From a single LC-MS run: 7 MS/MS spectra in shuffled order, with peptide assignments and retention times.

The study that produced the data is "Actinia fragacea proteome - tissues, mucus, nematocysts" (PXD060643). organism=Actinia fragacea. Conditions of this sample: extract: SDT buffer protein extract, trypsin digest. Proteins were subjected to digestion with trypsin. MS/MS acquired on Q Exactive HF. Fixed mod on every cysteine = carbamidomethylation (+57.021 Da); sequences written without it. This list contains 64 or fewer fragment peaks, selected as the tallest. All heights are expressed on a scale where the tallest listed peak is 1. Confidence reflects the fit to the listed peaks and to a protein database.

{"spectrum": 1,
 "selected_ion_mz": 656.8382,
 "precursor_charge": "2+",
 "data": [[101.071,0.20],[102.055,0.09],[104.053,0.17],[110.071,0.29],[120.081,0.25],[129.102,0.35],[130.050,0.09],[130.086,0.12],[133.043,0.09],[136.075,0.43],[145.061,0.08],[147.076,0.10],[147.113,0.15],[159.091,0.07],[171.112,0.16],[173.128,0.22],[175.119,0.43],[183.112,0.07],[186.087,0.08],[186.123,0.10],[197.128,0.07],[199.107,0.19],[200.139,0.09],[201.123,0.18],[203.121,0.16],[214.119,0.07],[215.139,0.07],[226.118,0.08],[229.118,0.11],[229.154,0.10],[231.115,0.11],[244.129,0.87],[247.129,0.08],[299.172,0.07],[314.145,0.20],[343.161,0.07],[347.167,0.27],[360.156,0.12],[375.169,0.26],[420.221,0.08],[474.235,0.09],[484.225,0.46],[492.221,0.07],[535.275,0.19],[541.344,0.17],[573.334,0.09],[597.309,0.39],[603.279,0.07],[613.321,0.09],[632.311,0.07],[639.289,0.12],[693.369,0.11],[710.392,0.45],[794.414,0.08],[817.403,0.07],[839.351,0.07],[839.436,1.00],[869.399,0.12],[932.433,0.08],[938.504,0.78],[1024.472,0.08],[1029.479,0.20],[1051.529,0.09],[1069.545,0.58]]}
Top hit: SGVMVELLHGDR
Estimated confidence: 99%
Marked peaks:
  175.119 y1
  347.167 y3
  484.225 y4
  597.309 y5
  710.392 y6
  839.436 y7
  420.221 y7(2+)
  938.504 y8
  1069.545 y9
  535.275 y9(2+)
  613.321 y11(2+)
  145.061 b2
  244.129 b3
  375.169 b4
  474.235 b5
  603.279 b6
  693.369 y6-17
  1051.529 y9-18
  226.118 b3-18
  201.123 internal-VE-28
  203.121 internal-VM-28
  229.118 internal-VE
  231.115 internal-VM
  360.156 internal-MVE
  102.055 imm E
  104.053 imm M
  110.071 imm H
Retention time: 41.1 min

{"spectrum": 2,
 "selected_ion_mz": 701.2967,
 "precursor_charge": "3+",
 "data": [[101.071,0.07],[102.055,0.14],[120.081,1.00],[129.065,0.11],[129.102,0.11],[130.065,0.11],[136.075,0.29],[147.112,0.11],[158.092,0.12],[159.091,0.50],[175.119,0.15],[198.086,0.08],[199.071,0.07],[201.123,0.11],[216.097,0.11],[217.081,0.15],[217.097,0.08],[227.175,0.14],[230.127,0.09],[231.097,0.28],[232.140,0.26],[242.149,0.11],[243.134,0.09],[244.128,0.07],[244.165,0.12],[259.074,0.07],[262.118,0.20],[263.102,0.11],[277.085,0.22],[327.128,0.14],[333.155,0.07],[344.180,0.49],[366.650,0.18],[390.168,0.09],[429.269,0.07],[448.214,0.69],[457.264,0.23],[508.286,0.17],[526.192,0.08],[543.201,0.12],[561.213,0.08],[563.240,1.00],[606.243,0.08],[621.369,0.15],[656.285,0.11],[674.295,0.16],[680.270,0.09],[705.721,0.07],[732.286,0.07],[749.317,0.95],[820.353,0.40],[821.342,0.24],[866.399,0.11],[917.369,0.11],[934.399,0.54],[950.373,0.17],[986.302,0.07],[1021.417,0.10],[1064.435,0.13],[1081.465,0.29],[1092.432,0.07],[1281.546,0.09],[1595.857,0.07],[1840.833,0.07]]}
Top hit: AGSESEIM(ox)EAFNAWDSEGR
Estimated confidence: 99%
Marked peaks:
  175.119 y1
  232.140 y2
  448.214 y4
  563.240 y5
  749.317 y6
  820.353 y7
  934.399 y8
  1081.465 y9
  1281.546 y11
  129.065 b2
  216.097 b3
  561.213 b6
  674.295 b7
  950.373 b9
  1021.417 b10
  158.092 y1-17
  732.286 y6-17
  366.650 y6-17(2+)
  917.369 y8-17
  1064.435 y9-17
  198.086 b3-18
  327.128 b4-18
  543.201 b6-18
  656.285 b7-18
  101.071 a2
  199.071 internal-SE-18
  217.081 internal-SE
  243.134 internal-EI
  259.074 internal-M(ox)E-18
  262.118 internal-FN
  277.085 internal-M(ox)E
  333.155 internal-AFN
  390.168 internal-EIM(ox)
  102.055 imm E
  120.081 imm F
  159.091 imm W
Retention time: 67.2 min

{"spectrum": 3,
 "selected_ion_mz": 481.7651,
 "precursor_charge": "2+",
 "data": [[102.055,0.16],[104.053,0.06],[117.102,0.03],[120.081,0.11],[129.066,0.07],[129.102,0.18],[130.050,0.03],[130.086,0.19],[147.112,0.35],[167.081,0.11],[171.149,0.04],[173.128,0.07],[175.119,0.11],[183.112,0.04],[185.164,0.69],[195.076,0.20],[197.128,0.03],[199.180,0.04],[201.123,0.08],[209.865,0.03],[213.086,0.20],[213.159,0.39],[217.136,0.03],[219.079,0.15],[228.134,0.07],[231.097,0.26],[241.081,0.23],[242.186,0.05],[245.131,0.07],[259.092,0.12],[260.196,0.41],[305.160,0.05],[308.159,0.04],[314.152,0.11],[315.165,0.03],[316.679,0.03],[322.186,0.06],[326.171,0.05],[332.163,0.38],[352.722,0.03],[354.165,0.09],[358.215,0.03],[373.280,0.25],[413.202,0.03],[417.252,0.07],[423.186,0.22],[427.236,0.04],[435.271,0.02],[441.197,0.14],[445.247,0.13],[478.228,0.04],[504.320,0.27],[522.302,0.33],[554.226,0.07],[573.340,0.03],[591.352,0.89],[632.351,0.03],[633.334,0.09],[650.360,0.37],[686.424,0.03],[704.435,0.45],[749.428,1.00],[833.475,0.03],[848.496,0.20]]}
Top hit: EELSMLLK
Estimated confidence: 99%
Marked peaks:
  147.112 y1
  260.196 y2
  373.280 y3
  504.320 y4
  591.352 y5
  704.435 y6
  352.722 y6(2+)
  833.475 y7
  259.092 b2
  129.102 y1-18
  130.086 y1-17
  242.186 y2-18
  573.340 y5-18
  686.424 y6-18
  241.081 b2-18
  354.165 b3-18
  441.197 b4-18
  102.055 a1
  231.097 a2
  314.152 internal-LSM-18
  332.163 internal-LSM
  358.215 internal-MLL
  445.247 internal-LSML
  104.053 imm M
Likely co-fragmented peptide: IVVQSLFR (2+), giving y1 175.119, b2 213.159, y2 322.186, y3 435.271, y4 522.302, y5 650.360, y6 749.428, y7 848.496
Retention time: 48.6 min

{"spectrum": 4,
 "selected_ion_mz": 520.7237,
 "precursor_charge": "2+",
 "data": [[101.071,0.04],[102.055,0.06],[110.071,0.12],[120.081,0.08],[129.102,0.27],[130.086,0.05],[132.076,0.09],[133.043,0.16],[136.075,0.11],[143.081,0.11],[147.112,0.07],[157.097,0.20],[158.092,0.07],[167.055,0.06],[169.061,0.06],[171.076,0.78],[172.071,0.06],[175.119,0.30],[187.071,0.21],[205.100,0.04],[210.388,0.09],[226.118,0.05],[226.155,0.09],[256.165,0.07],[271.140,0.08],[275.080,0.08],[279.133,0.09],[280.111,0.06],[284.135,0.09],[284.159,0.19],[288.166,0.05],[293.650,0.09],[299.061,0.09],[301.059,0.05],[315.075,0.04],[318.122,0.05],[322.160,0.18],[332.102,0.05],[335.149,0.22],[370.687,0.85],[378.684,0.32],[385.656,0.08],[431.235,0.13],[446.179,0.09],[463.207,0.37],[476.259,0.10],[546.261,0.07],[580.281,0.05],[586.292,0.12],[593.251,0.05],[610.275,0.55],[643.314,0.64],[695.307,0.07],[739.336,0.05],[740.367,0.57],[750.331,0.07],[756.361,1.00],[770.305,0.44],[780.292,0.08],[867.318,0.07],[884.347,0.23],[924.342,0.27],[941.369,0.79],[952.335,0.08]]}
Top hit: VGNCFQCR
Estimated confidence: 99%
Marked peaks:
  175.119 y1
  335.149 y2
  463.207 y3
  610.275 y4
  770.305 y5
  385.656 y5(2+)
  884.347 y6
  941.369 y7
  157.097 b2
  271.140 b3
  158.092 y1-17
  318.122 y2-17
  446.179 y3-17
  593.251 y4-17
  867.318 y6-17
  924.342 y7-17
  129.102 a2
  332.102 internal-GNC
  101.071 imm Q
  120.081 imm F
  133.043 imm C(cam)
Retention time: 15.4 min

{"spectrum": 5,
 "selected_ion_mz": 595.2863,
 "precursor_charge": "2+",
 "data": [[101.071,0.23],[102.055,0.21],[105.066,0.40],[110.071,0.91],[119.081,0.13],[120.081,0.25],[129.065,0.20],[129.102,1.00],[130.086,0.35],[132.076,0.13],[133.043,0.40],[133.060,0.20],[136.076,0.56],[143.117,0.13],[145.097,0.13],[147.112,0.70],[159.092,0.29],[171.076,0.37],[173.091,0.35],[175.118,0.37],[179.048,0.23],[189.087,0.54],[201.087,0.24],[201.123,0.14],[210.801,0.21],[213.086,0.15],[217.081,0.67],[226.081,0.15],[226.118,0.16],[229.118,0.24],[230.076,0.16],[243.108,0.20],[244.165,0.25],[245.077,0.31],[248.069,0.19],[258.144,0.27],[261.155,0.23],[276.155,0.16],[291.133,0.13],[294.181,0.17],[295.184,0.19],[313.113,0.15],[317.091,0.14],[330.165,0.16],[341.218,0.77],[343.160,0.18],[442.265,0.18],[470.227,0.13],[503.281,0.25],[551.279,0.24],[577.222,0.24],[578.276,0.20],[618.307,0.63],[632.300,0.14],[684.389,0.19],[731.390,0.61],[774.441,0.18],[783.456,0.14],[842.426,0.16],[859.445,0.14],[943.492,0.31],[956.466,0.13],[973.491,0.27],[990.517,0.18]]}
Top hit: TDNQLDNLEK
Estimated confidence: 99%
Marked peaks:
  147.112 y1
  276.155 y2
  503.281 y4
  618.307 y5
  731.390 y6
  859.445 y7
  973.491 y8
  217.081 b2
  129.102 y1-18
  130.086 y1-17
  258.144 y2-18
  842.426 y7-17
  956.466 y8-17
  313.113 b3-18
  189.087 a2
  343.160 internal-LDN
  101.071 imm Q
  102.055 imm E
Retention time: 25.1 min

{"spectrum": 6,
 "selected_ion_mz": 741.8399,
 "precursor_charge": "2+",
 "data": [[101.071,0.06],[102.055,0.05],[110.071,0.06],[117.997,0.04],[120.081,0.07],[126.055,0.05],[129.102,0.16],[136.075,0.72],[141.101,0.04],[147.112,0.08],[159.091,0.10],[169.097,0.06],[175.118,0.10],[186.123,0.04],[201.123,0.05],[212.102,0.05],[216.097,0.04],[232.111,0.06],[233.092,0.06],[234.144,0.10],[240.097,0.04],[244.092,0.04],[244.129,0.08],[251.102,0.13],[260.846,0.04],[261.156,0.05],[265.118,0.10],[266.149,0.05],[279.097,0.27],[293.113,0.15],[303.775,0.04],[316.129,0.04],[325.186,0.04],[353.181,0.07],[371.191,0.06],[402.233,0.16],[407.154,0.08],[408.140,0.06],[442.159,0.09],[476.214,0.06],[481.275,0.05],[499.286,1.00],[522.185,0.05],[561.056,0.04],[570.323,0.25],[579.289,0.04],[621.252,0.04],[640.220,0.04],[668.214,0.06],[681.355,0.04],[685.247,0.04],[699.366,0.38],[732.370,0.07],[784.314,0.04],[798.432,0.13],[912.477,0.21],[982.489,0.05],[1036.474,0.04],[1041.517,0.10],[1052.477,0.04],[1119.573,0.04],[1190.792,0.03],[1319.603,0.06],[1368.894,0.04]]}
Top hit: YDYENVEAPPASK
Estimated confidence: 99%
Marked peaks:
  147.112 y1
  234.144 y2
  402.233 y4
  499.286 y5
  570.323 y6
  699.366 y7
  798.432 y8
  912.477 y9
  1041.517 y10
  1319.603 y12
  279.097 b2
  442.159 b3
  685.247 b5
  784.314 b6
  129.102 y1-18
  481.275 y5-18
  681.355 y7-18
  668.214 b5-17
  251.102 a2
  141.101 internal-AP-28
  169.097 internal-AP
  216.097 internal-EN-28
  244.092 internal-EN
  265.118 internal-YE-28
  266.149 internal-APP
  293.113 internal-YE
  353.181 internal-PPAS
  407.154 internal-YEN
  408.140 internal-DYE
  522.185 internal-DYEN
  102.055 imm E
  136.075 imm Y
Retention time: 32.3 min

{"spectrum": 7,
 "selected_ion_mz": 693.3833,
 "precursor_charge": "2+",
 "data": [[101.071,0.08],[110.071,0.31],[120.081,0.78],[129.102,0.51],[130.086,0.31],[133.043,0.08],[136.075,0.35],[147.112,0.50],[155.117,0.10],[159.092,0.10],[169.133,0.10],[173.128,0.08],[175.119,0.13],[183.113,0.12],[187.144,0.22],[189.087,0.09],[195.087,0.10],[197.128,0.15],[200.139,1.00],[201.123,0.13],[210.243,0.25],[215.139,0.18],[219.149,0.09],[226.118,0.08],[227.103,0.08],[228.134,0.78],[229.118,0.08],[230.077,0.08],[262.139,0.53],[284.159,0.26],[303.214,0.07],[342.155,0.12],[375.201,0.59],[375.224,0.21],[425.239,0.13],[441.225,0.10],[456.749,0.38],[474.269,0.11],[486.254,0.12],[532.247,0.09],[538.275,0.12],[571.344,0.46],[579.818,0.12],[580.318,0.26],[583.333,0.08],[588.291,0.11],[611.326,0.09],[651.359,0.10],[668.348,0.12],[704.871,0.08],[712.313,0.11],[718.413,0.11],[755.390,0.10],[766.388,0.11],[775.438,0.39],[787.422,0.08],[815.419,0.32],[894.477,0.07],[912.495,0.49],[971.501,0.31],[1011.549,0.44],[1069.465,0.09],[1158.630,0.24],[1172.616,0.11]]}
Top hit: NIFVHGFPVIDK
Estimated confidence: 99%
Marked peaks:
  147.112 y1
  262.139 y2
  375.224 y3
  571.344 y5
  718.413 y6
  775.438 y7
  912.495 y8
  456.749 y8(2+)
  1158.630 y10
  579.818 y10(2+)
  228.134 b2
  375.201 b3
  474.269 b4
  611.326 b5
  668.348 b6
  815.419 b7
  129.102 y1-18
  130.086 y1-17
  200.139 a2
  583.333 a5
  787.422 a7
  169.133 internal-PV-28
  195.087 internal-HG
  197.128 internal-PV
  201.123 internal-ID-28
  229.118 internal-ID
  342.155 internal-HGF
  425.239 internal-PVID
  441.225 internal-FVHG
  110.071 imm H
  120.081 imm F
Retention time: 52.6 min